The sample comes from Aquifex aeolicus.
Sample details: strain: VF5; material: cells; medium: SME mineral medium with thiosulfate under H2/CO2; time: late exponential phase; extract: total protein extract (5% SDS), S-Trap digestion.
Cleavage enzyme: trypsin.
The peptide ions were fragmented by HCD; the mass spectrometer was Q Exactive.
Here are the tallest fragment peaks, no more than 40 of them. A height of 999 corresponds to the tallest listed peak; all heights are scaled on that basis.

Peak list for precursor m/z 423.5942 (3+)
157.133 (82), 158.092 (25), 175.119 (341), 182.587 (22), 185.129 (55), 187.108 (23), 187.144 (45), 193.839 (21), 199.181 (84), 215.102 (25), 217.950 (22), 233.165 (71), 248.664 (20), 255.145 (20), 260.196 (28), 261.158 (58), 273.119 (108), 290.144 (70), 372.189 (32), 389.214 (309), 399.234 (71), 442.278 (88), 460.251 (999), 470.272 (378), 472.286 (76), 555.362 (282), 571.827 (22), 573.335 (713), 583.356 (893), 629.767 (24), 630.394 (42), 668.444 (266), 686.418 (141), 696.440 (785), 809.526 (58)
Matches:
#1 RLEALLLAVDR (confidence 99%)
Modifications: none
Calculated monoisotopic mass: 1267.7612 Da
Share of listed intensity explained: 91%
Bond coverage: 8 of 10
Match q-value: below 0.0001
Source protein: ATP-dependent protease subunit HslV (hslV, O67587)
Residues: 95-105
Neutral mass: 1267.761 Da
Peak annotations: internal-AL-CO (157.13), y1-NH3 (158.09), y1 (175.12), internal-AL (185.13), internal-VD-CO (187.11), internal-VD (215.10), y2-NH3 (273.12), y2 (290.14), y3-NH3 (372.19), y3 (389.21), b3 (399.23), a4 (442.28), y4 (460.25), b4 (470.27), a5 (555.36), y5 (573.34), b5 (583.36), a6 (668.44), y6 (686.42), b6 (696.44), b7 (809.53)